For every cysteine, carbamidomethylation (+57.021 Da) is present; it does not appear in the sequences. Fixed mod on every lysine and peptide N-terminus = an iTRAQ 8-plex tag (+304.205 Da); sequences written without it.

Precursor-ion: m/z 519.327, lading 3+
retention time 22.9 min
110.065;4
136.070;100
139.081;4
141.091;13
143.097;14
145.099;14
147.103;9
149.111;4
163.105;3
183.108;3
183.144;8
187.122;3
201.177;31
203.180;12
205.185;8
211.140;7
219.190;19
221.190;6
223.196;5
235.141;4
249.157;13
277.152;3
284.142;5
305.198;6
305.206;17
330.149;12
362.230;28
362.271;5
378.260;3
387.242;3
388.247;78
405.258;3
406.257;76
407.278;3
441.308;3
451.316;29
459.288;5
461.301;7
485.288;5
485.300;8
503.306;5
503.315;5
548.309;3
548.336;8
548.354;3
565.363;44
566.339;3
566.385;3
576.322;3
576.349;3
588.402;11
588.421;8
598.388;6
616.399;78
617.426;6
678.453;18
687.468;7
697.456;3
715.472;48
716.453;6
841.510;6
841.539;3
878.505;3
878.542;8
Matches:
1. TPLVYLNK, probability 99%
Cleavages seen: 7 of 7 | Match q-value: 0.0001 | Measured neutral mass: 1554.959 Da | Residues the ladder does not order: none
Fragment matches: a(1) 378.26 | b(1) 406.26 | y(1) 451.32 | b(2)-18 485.30 | b(2) 503.32 | y(2)-17 548.34 | y(2) 565.36 | a(3) 588.40 | b(3)-18 598.39 | b(3) 616.40 | y(3) 678.45 | b(4)-18 697.46 | b(4) 715.47 | y(4) 841.51 | b(5) 878.54

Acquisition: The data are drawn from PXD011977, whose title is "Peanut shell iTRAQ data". The origin of the sample is Arachis hypogaea. Sample details: run type: fraction series; material: shell; extract: high-pH reversed-phase peptide fraction; itraq channels: mixed treatment conditions. Enzyme used for proteolysis: trypsin. Note that the instrument was TripleTOF 5600.